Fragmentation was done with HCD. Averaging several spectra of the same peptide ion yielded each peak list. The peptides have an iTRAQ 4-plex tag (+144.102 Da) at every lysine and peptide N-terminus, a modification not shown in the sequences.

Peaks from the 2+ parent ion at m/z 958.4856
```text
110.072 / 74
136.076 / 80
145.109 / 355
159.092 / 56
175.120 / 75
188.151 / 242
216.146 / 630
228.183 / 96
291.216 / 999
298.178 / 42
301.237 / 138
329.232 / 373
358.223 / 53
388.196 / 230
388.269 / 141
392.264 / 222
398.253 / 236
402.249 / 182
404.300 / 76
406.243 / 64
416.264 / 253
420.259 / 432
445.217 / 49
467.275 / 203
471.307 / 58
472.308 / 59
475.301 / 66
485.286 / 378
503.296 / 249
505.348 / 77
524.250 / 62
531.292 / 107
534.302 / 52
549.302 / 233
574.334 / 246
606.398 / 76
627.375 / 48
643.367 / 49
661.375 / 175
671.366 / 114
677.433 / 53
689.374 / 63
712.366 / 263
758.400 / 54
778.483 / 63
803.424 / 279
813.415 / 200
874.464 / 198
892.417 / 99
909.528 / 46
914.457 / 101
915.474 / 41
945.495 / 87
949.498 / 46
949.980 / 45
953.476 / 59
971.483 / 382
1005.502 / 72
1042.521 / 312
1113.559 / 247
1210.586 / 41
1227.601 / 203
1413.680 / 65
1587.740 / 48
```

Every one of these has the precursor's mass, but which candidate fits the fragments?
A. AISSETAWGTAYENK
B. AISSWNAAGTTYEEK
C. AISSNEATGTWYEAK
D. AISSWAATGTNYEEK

(B)
The matched b and y ions number 8 for A, 20 for B, 7 for C and 12 for D.

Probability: 99%
Peak identities: {"y1 +K": 291.22, "y2 +E": 420.26, "y3 +E": 549.30, "y4 +Y": 712.37, "y5 +T": 813.42, "y6 +T": 914.46, "y7 +G": 971.48, "y8 +A": 1042.52, "y9 +A": 1113.56, "y10 +N": 1227.60, "y11 +W": 1413.68, "y13 +SS": 1587.74, "b1 +A": 216.15, "b2 +I": 329.23, "b3 +S": 416.26, "b4 +S": 503.30, "b5 +W": 689.37, "b6 +N": 803.42, "b7 +A": 874.46, "b8 +A": 945.50, "y2-H2O": 402.25, "y3-H2O": 531.29, "y7-H2O": 953.48, "b3-H2O": 398.25, "b4-H2O": 485.29, "b5-H2O": 671.37, "a1": 188.15, "a2": 301.24, "a3": 388.27, "a4": 475.30, "a5": 661.38, "prec-NH3++": 949.98, "imm Y": 136.08, "imm W": 159.09, "tag ion": 145.11, "y6 isotope": 915.47}